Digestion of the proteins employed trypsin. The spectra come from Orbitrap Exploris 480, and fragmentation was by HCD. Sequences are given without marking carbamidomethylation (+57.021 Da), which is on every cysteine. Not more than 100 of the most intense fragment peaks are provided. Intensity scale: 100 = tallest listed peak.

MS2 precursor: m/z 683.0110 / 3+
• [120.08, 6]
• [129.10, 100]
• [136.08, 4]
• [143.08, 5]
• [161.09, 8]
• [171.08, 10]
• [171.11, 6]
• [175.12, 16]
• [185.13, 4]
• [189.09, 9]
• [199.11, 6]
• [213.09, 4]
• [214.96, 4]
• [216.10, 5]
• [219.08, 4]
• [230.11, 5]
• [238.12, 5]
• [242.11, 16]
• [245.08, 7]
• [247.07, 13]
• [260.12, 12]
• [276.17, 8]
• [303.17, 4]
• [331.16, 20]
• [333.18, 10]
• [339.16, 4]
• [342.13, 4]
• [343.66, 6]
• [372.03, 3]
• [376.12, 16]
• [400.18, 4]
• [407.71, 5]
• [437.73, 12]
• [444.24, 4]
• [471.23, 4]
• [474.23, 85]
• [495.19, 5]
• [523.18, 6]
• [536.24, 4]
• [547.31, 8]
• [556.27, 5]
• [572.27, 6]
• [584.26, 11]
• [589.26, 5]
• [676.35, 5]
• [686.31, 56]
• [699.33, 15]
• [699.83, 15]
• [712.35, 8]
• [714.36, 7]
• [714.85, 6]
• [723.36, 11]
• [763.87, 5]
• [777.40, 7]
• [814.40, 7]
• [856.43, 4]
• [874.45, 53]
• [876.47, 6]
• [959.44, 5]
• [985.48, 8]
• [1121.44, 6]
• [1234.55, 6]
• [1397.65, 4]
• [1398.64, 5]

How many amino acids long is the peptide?
It has 21 residues.

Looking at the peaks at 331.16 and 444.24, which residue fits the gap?
It works out to 113.08, which fits leucine or isoleucine (L/I) (residue mass 113.08).

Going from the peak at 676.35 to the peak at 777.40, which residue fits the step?
The match is threonine (T): gap 101.05, residue mass 101.05.

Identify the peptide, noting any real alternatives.
TSAAISAPTGTSQPTETIGEK [99%]

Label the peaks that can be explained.
129.10 -> y1-18, 161.09 -> a2, 171.08 -> b2-18, 189.09 -> b2, 230.11 -> int. SAA, 242.11 -> b3-18, 260.12 -> b3, 303.17 -> a4, 331.16 -> b4, 333.18 -> y3, 437.73 -> y8^2, 444.24 -> b5, 547.31 -> y5, 572.27 -> int. PTGTSQ, 676.35 -> y6, 714.36 -> y14-18^2, 714.85 -> y14-17^2, 723.36 -> y14^2, 777.40 -> y7, 856.43 -> y8-18, 874.45 -> y8, 985.48 -> y9-17
Apparently also in the isolation window: MDEFKPEDELKPDPSDR, charge 3, m/z 683.31; its peaks: 175.12 -> y1, 247.07 -> b2, 376.12 -> b3, 474.23 -> y4, 589.26 -> y5, 686.31 -> y6, 814.40 -> y7, 1121.44 -> b9, 1397.65 -> y12